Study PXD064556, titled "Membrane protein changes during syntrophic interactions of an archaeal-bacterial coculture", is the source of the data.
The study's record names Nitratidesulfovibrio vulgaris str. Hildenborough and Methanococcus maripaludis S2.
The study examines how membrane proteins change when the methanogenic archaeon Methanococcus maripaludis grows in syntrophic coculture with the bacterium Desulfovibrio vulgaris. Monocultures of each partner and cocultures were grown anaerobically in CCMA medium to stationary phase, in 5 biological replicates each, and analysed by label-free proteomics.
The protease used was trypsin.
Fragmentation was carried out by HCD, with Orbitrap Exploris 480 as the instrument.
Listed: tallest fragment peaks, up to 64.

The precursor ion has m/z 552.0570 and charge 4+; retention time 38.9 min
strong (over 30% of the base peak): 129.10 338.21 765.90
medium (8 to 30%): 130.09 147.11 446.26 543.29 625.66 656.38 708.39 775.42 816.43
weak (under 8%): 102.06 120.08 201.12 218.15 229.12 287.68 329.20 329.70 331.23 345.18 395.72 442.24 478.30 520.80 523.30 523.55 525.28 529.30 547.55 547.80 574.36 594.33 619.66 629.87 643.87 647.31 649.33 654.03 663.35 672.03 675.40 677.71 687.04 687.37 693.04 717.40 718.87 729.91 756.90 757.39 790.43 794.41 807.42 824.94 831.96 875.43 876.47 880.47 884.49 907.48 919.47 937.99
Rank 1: DRGLTILDRFVEDTKDLAK (confidence 0.99)
Elemental formula: C96H161N27O32 | Mass error: +8.5 ppm | Cleavages seen: 16 of 18 | Measured neutral mass: 2204.199 Da
Assigned peaks:
| m/z | ion |
|---|---|
| 102.06 | imm E |
| 120.08 | imm F |
| 129.10 | y1-H2O |
| 130.09 | y1-NH3 |
| 147.11 | y1 |
| 201.12 | y2-NH3 |
| 218.15 | y2 |
| 229.12 | internal-LD |
| 287.68 | y5²⁺ |
| 329.20 | y6-H2O²⁺ |
| 329.70 | y6-NH3²⁺ |
| 331.23 | y3 |
| 338.21 | y6²⁺ |
| 345.18 | internal-DTK |
| 395.72 | y7²⁺ |
| 442.24 | b4 |
| 446.26 | y4 |
| 520.80 | b9²⁺ |
| 523.30 | y18⁴⁺ |
| 523.55 | y18⁴⁺+i |
| 525.28 | b5-H2O |
| 543.29 | b5 |
| 547.55 | parent-H2O⁴⁺ |
| 547.80 | parent-NH3⁴⁺ |
| 574.36 | y5 |
| 594.33 | b10²⁺ |
| 625.66 | b16³⁺ |
| 643.87 | b11²⁺ |
| 656.38 | b6 |
| 663.35 | b17³⁺ |
| 675.40 | y6 |
| 687.04 | b18³⁺ |
| 687.37 | b18³⁺+i |
| 708.39 | b12²⁺ |
| 718.87 | y12²⁺ |
| 756.90 | b13-H2O²⁺ |
| 757.39 | b13-NH3²⁺ |
| 765.90 | b13²⁺ |
| 775.42 | y13²⁺ |
| 790.43 | y7 |
| 807.42 | b14-H2O²⁺ |
| 816.43 | b14²⁺ |
| 831.96 | y14²⁺ |
| 880.47 | b15²⁺ |
| 884.49 | b8 |
| 919.47 | y8 |
| 937.99 | b16²⁺ |